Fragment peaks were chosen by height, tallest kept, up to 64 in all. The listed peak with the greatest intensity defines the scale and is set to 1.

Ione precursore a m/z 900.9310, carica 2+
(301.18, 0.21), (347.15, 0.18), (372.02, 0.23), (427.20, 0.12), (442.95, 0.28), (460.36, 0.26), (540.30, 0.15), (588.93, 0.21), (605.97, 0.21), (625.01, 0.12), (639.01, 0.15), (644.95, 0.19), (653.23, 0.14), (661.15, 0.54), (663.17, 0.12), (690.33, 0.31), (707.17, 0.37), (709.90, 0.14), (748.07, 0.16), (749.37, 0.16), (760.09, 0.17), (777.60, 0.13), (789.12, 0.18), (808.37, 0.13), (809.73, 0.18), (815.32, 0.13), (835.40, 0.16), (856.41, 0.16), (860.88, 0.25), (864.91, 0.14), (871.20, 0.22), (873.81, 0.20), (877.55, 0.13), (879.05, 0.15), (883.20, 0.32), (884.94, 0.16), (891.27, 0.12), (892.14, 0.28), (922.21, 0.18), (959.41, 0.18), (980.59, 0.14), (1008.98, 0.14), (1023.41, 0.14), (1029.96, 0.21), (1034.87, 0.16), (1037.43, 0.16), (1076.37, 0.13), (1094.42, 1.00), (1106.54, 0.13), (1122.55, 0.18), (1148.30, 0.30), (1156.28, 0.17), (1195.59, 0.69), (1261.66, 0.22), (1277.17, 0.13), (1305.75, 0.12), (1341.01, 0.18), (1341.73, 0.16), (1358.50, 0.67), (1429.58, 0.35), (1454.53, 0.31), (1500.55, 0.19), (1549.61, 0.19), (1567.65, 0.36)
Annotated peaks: 1094.42 [y(10)], 1195.59 [y(11)], 1358.50 [y(12)], 707.17 [b(6)], 1567.65 [b(14)], 1429.58 [y(13)], 1454.53 [b(13)], 442.95 [b(4)], 372.02 [b(3)], 1500.55 [y(14)], 1549.61 [b(14)-H2O], 347.15 [y(3)], 1156.28 [b(10)], 1037.43 [y(9)], 1076.37 [y(10)-H2O], 808.37 [y(7)]
Likeliest peptide: NWAAYTGDNYGQILSK
Estimated probability: 99%
PTMs: none
Formula: C81H117N21O26
Precursor error: -0.2 ppm
Intensity explained: 38%
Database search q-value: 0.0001
Measured neutral mass: 1799.847 Da

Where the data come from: Digestion was done with trypsin. Fragmentation was carried out by CID, with Orbitrap Fusion Lumos as the instrument. Fragment tolerance: 0.5 m/z.